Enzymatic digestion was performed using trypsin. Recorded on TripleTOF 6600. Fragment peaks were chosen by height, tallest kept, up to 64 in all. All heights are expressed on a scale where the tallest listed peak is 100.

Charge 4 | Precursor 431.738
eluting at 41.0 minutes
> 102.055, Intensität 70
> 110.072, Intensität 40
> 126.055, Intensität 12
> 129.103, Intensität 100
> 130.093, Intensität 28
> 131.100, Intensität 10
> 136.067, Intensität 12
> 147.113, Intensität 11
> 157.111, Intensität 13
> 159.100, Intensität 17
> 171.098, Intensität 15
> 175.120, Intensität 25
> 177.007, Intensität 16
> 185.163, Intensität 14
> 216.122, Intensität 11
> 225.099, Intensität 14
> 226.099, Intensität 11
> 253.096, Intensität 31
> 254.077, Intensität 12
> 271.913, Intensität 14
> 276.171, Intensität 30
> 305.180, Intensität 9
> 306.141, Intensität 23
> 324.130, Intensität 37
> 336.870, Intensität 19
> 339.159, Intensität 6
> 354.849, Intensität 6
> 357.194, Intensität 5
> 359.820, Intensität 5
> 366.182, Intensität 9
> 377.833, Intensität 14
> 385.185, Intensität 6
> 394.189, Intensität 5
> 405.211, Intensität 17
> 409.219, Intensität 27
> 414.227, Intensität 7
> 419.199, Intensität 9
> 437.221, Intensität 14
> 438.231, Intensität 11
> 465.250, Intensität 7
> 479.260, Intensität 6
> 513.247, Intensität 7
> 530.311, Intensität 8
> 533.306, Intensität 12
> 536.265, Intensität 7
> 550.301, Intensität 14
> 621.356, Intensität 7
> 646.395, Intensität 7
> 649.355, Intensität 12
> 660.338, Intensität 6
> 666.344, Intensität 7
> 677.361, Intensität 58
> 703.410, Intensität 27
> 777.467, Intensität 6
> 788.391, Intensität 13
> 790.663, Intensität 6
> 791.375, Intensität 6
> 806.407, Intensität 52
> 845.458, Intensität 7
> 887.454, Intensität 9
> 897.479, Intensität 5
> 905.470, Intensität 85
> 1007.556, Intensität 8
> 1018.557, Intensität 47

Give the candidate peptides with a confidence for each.
IGVLADHLVEGSKETR
Match confidence: 0.99

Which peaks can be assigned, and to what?
102.055 imm E
110.072 imm H
175.120 y1
276.171 y2
324.130 internal ADH
366.182 internal DHL
405.211 y3
465.250 internal DHLV
479.260 internal HLVE
533.306 y4
660.338 y6-NH3
677.361 y6
788.391 y7-H2O
806.407 y7
887.454 y8-H2O
905.470 y8
1018.557 y9

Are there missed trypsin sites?
Number missed: 1, directly after K13.